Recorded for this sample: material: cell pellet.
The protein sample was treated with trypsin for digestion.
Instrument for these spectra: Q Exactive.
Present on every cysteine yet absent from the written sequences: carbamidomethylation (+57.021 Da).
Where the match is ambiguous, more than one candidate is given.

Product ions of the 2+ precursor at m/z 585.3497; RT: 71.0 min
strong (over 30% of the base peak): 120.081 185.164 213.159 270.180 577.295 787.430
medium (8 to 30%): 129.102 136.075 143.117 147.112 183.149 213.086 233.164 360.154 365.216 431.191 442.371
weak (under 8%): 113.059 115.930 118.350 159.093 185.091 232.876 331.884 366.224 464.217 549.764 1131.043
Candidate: VLGIPIPDFAK
Chance of being right: 99%
Mods: none
Monoisotopic mass: 1168.6856 Da
Mass error: -0.6 ppm
Matched intensity: 79%
Bonds covered: 6 of 10
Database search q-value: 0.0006
Precursor neutral mass: 1168.685 Da
Stretches of unproven order: V1-L2, P5-I6, P7-D8, F9-A10
What each peak is:
120.081	F immonium
129.102	y1-H2O
147.112	y1
185.091	int(PD-CO)
185.164	a2
213.086	int(PD)
213.159	b2
270.180	b3
360.154	int(PDF)
365.216	y3
431.191	int(PDFA)
577.295	y5
787.430	y7